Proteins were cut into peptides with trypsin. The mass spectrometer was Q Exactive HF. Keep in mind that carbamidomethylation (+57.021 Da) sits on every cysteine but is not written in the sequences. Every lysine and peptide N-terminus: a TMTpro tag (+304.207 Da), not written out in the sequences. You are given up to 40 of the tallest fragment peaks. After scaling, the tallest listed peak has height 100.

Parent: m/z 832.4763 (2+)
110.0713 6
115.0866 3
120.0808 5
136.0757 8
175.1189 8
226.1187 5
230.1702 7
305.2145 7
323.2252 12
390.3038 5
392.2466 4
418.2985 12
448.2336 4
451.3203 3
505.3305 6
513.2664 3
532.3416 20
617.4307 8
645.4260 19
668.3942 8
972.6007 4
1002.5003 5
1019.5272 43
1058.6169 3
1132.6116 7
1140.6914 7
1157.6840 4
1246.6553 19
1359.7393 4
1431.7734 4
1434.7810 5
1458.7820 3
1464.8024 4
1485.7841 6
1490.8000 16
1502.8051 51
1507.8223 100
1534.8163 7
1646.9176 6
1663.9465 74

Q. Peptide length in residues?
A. Number of residues: 12.

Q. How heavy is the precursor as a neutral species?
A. With 1.00728 as the proton mass, (m/z − 1.00728) × 2 = 1662.938 Da.

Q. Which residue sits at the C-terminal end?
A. Residue: arginine (R).

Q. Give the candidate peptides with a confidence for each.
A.
- LNIPTTNVFANR - very high

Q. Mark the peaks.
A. immonium F (120.0808); y1+ (175.1189); cleaved tag (305.2145); a1+ (390.3038); b1+ (418.2985); int(PTTNV) (513.2664); b2+ (532.3416); a3+ (617.4307); b3+ (645.4260); y9-NH3+ (1002.5003); y9+ (1019.5272); b7+ (1058.6169); y10+ (1132.6116); b8+ (1157.6840); y11+ (1246.6553); prec+ (1663.9465)